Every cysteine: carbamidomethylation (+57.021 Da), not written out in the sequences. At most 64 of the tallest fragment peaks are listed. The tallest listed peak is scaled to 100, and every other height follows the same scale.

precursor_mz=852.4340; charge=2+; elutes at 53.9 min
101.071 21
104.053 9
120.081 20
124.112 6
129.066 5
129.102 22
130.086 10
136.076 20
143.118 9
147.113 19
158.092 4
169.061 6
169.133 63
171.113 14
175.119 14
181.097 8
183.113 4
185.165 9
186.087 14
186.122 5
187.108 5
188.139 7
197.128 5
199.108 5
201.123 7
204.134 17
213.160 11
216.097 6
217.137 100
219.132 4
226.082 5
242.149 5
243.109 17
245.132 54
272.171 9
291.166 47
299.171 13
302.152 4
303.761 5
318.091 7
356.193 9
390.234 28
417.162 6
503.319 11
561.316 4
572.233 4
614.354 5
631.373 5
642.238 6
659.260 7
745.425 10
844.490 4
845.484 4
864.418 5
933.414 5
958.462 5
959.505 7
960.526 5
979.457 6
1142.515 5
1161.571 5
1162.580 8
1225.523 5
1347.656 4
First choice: IMLGQSDDVNQLVSGK
Match confidence: 0.99
PTMs: none; Calculated mass: 1702.8560 Da; Mass error: -1.5 ppm; Matched intensity: 66%; Cleavages seen: 11 of 15; Measured neutral mass: 1702.853 Da
Explained peaks: 147.113 y1, 204.134 y2, 291.166 y3, 390.234 y4, 503.319 y5, 631.373 y6, 745.425 y7, 844.490 y8, 959.505 y9, 1161.571 y11, 245.132 b2, 129.102 y1-H2O, 130.086 y1-NH3, 186.122 y2-H2O, 187.108 y2-NH3, 614.354 y6-NH3, 217.137 a2, 143.118 LG-CO internal, 158.092 GQ-CO internal, 171.113 LG internal, 185.165 LV-CO internal, 186.087 GQ internal, 213.160 LV internal, 216.097 QS internal, 242.149 QL internal, 243.109 NQ internal, 299.171 LGQ internal, 302.152 MLG internal, 318.091 SDD internal, 356.193 NQL internal, 417.162 SDDV internal, 101.071 immonium Q, 104.053 immonium M

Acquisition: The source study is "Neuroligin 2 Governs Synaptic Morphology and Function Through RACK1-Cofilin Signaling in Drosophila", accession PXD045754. Material from Drosophila melanogaster was analysed. Cleaved with trypsin. Mass spectrometer: Q Exactive. Fragmentation method: HCD.